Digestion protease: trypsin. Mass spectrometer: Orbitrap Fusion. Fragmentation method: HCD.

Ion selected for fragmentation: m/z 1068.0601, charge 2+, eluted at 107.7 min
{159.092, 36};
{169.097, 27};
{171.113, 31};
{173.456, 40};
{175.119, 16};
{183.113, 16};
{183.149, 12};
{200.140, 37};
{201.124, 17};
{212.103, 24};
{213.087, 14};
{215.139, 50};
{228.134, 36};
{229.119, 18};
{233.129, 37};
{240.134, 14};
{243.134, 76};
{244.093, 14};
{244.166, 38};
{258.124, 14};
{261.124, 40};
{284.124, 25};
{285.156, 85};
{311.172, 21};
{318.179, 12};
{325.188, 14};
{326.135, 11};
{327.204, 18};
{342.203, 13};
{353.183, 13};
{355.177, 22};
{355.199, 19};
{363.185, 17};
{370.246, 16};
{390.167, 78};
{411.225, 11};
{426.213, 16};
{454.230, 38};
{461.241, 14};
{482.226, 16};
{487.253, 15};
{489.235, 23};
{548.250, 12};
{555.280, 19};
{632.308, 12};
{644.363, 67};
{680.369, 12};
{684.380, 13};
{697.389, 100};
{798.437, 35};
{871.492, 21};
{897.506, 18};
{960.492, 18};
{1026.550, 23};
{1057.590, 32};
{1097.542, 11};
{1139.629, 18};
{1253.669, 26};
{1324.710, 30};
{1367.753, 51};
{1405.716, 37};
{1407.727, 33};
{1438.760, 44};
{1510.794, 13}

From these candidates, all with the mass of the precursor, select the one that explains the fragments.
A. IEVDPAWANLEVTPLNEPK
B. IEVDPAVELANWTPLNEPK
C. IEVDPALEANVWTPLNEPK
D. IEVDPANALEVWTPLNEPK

A
Tally of matched b and y ions: 12 for A, 7 for B, 7 for C and 7 for D.

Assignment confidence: 99%
Peak identities: 159.092 [imm W]; 215.139 [a2]; 243.134 [b2]; 244.166 [y2]; 284.124 [internal DPA]; 325.188 [internal PLN]; 342.203 [b3]; 355.177 [internal PAW]; 355.199 [y3-H2O]; 426.213 [internal PAWA]; 454.230 [internal PLNE]; 487.253 [y4]; 680.369 [y6-NH3]; 697.389 [y6]; 798.437 [y7]; 897.506 [y8]; 1026.550 [y9]; 1139.629 [y10]; 1253.669 [y11]; 1324.710 [y12]; 1510.794 [y13]